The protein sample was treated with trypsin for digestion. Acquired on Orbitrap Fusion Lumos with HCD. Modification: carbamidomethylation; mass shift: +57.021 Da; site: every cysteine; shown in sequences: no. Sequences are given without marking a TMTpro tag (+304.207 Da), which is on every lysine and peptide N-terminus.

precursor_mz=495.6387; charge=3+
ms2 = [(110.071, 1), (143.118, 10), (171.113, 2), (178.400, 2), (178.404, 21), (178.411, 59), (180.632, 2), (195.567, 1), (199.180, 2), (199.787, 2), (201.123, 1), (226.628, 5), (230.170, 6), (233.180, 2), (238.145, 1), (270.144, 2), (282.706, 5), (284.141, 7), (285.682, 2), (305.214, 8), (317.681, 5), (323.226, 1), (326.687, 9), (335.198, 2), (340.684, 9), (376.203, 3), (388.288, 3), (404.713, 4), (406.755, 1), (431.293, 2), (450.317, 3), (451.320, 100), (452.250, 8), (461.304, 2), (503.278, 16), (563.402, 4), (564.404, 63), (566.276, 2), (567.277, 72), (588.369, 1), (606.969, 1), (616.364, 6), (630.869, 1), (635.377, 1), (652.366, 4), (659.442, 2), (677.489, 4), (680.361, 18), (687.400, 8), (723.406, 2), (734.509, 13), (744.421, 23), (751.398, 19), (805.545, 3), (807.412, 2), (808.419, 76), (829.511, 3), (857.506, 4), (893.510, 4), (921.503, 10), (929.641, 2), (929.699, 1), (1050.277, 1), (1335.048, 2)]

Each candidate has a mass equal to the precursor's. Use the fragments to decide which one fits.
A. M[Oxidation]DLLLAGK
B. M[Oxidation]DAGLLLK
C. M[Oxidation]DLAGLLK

C, M[Oxidation]DLAGLLK. Matched fragment ions of the b and y series: 5 for A, 8 for B and 12 for C.

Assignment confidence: 99%
Explained peaks:
mz,ion
451.32,y1 +K
564.40,y2 +L
282.71,y2 2+
677.49,y3 +L
734.51,y4 +G
805.55,y5 +A
452.25,b1 +M[Oxidation]
567.28,b2 +D
680.36,b3 +L
751.40,b4 +A
808.42,b5 +G
921.50,b6 +L
503.28,b2-CH4SO
616.36,b3-CH4SO
687.40,b4-CH4SO
744.42,b5-CH4SO
857.51,b6-CH4SO
652.37,a3
723.41,a4
893.51,a6
143.12,internal GL-CO
171.11,internal GL
305.21,tag ion